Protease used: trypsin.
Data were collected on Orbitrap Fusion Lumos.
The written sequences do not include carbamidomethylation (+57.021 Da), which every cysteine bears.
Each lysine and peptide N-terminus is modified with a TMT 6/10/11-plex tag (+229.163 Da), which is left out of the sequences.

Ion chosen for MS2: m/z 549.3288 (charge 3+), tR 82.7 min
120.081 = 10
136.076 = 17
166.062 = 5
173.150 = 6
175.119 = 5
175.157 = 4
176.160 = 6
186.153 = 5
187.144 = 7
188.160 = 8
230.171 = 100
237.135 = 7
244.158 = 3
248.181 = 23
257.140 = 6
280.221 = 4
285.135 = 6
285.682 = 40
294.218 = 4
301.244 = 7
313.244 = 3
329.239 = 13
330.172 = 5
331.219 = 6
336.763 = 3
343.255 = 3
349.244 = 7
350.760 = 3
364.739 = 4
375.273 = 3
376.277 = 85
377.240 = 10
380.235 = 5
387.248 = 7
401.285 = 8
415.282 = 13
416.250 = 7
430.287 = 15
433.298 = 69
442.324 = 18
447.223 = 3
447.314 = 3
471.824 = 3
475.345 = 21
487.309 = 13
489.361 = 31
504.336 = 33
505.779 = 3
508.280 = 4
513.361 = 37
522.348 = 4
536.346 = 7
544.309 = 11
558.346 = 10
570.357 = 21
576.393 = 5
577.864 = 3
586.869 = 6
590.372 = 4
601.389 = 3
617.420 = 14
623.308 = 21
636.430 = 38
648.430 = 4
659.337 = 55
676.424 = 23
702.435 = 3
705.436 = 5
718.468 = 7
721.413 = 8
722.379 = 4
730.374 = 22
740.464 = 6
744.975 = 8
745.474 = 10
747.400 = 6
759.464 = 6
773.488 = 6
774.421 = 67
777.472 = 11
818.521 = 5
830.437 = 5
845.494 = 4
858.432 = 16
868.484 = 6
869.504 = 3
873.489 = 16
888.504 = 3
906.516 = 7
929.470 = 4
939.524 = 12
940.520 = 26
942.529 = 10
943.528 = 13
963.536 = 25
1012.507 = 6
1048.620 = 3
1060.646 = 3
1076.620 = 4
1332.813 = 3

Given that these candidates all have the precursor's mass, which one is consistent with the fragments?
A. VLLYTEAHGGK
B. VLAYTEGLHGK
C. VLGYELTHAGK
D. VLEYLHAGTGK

(B)
Count the b and y ions that match: 5 for A, 14 for B, 5 for C and 4 for D.

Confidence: 0.99
Assignments: 136.076 is immonium Y, 230.171 is intact tag, 285.682 is y3^2, 301.244 is a1, 329.239 is b1, 376.277 is y1, 433.298 is y2, 442.324 is b2, 513.361 is b3, 570.357 is y3, 648.430 is a4, 676.424 is b4, 740.464 is y5, 759.464 is b5-18, 777.472 is b5, 869.504 is y6, 888.504 is b6-18, 906.516 is b6, 963.536 is b7, 1048.620 is a8, 1076.620 is b8